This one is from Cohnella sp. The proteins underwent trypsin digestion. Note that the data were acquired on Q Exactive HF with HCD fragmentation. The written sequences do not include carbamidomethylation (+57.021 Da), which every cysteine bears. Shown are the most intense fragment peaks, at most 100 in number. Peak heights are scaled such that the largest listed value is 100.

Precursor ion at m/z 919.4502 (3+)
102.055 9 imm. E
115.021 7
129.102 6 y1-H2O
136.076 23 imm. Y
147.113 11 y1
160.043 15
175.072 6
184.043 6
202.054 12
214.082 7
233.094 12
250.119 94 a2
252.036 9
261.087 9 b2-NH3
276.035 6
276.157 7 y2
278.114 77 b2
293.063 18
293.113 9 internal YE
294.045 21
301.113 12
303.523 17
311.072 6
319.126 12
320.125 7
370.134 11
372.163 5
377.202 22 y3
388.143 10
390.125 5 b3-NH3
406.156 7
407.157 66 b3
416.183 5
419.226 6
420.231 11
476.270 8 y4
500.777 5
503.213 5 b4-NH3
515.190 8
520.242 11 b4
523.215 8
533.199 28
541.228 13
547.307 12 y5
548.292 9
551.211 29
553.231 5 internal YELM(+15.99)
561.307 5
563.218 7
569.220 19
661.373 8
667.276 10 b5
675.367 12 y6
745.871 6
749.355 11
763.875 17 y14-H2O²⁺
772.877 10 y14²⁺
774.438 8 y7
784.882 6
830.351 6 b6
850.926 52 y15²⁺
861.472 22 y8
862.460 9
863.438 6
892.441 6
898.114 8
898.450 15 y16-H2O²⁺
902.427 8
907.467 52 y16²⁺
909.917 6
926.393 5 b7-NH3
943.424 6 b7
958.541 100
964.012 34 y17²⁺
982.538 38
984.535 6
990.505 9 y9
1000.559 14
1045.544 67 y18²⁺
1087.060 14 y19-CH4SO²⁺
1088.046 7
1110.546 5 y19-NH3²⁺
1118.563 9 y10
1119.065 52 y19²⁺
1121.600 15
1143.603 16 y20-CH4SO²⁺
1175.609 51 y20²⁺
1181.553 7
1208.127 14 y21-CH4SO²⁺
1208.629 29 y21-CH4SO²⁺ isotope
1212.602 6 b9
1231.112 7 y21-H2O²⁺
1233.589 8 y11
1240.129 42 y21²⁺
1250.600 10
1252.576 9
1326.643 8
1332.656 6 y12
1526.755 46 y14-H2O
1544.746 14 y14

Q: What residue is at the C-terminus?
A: K = lysine.

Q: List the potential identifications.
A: NYELM(+15.99)YIIRPDVDQESVQAVTEK
Probability: 99%

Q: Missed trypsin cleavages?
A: It has none.

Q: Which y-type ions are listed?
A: y1, y2, y3, y4, y5, y6, y7, y8, y9, y10, y11, y12, y14, y15, y16, y17, y18, y19, y20 and y21.

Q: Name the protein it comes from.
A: Small ribosomal subunit protein bS6 (rpsF, A0ABT6TRK2, Cohnella hashimotonis), residues 3 to 25.

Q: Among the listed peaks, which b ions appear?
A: b2, b3, b4, b5, b6, b7 and b9.